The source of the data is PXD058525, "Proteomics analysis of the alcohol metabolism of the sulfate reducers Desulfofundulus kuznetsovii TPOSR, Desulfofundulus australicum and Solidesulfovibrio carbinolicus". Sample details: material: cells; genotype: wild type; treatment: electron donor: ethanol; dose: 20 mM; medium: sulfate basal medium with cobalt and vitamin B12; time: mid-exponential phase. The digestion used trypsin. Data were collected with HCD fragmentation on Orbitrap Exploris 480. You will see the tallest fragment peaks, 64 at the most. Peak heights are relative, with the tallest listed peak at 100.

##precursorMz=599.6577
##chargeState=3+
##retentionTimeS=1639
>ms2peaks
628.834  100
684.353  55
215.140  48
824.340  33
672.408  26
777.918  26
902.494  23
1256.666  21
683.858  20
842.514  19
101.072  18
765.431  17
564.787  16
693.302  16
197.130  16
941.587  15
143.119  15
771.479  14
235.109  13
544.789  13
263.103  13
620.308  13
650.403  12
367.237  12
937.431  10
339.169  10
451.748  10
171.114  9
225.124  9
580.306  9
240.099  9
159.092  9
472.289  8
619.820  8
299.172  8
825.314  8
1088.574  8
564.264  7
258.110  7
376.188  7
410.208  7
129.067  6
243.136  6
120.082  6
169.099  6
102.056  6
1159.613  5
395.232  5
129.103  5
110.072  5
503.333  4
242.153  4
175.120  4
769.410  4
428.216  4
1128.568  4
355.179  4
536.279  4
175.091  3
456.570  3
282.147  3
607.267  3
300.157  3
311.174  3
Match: EIGLQPAWHDFSIRK
Probability: 99%
Calculated mass: 1795.9370 Da
Explained intensity: 63%
Bonds covered: 9 of 14
Protein: Uncharacterized protein (C3Y92_05220, A0A4P6HJN2)
Ion assignments: Q immonium at 101.07, a(1) at 102.06, H immonium at 110.07, F immonium at 120.08, y(1)-H2O at 129.10, internal IG-CO at 143.12, W immonium at 159.09, internal PA at 169.10, internal IG at 171.11, a(2) at 215.14, b(2)-H2O at 225.12, internal FS at 235.11, internal LQ at 242.15, b(2) at 243.14, b(3)-H2O at 282.15, internal GLQ at 299.17, b(3) at 300.16, internal PAW at 355.18, b(4)-H2O at 395.23, y(7)++ at 451.75, y(4) at 503.33, y(8)-NH3++ at 536.28, y(8)++ at 544.79, y(9)++ at 580.31, internal PAWHD at 607.27, y(10)++ at 628.83, y(5) at 650.40, y(11)-H2O++ at 683.86, y(11)-NH3++ at 684.35, y(6) at 765.43, y(13)-NH3++ at 769.41, y(13)++ at 777.92, y(7) at 902.49, y(8) at 1088.57, y(9) at 1159.61, y(10) at 1256.67
Apparently also in the isolation window: DFIMENMSGR [z=2] - y(1) at 175.12, b(2) at 263.10, b(3) at 376.19, y(5) at 564.26, y(6) at 693.30, y(7) at 824.34, y(8) at 937.43